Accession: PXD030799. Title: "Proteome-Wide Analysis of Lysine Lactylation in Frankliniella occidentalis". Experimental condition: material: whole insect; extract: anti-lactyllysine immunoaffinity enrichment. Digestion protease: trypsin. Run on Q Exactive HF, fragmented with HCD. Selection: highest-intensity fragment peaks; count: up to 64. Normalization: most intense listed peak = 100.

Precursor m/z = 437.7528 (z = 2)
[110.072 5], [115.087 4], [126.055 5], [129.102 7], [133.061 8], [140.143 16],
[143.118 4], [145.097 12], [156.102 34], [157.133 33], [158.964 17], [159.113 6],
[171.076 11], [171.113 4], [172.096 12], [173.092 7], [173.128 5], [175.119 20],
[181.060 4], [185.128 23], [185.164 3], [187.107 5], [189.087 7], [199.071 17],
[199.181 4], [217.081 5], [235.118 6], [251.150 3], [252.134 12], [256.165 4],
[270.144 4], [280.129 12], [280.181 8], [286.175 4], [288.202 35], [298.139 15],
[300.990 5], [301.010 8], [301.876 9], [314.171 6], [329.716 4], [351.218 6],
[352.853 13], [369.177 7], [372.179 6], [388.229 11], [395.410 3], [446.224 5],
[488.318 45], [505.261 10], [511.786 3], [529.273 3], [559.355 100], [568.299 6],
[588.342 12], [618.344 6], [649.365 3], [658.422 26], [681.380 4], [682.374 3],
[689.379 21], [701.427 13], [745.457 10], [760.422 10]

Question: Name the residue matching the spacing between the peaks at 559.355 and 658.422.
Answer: Subtraction gives 99.067, which matches the residue mass of valine (V) (99.068).

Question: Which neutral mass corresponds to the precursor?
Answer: In daltons, 873.491, from (m/z − 1.00728) × 2.

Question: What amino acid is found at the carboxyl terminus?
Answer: Arginine, R.

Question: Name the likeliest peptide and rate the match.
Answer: ESVAK(+72.02)LR (fairly confident)

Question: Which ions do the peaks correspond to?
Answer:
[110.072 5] [none], [115.087 4] [none], [126.055 5] [none], [129.102 7] [none], [133.061 8] [none], [140.143 16] [none],
[143.118 4] [internal VA-CO], [145.097 12] [none], [156.102 34] [none], [157.133 33] [none], [158.964 17] [none], [159.113 6] [internal SV-CO],
[171.076 11] [none], [171.113 4] [internal VA], [172.096 12] [none], [173.092 7] [none], [173.128 5] [none], [175.119 20] [y1],
[181.060 4] [none], [185.128 23] [none], [185.164 3] [none], [187.107 5] [internal SV], [189.087 7] [a2], [199.071 17] [b2-H2O],
[199.181 4] [none], [217.081 5] [b2], [235.118 6] [none], [251.150 3] [none], [252.134 12] [none], [256.165 4] [none],
[270.144 4] [none], [280.129 12] [none], [280.181 8] [y4^2], [286.175 4] [none], [288.202 35] [y2], [298.139 15] [b3-H2O],
[300.990 5] [none], [301.010 8] [none], [301.876 9] [none], [314.171 6] [none], [329.716 4] [y5^2], [351.218 6] [none],
[352.853 13] [none], [369.177 7] [b4-H2O], [372.179 6] [none], [388.229 11] [none], [395.410 3] [none], [446.224 5] [none],
[488.318 45] [y3], [505.261 10] [none], [511.786 3] [none], [529.273 3] [none], [559.355 100] [y4], [568.299 6] [none],
[588.342 12] [none], [618.344 6] [none], [649.365 3] [none], [658.422 26] [y5], [681.380 4] [none], [682.374 3] [b6-H2O],
[689.379 21] [none], [701.427 13] [none], [745.457 10] [y6], [760.422 10] [none]

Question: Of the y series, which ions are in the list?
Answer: y1, y2, y3, y4, y5 and y6.

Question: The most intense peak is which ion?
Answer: What appears at m/z 559.355 is y4, namely the last 4 residues (AKLR), charge 1+.

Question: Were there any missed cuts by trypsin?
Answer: None.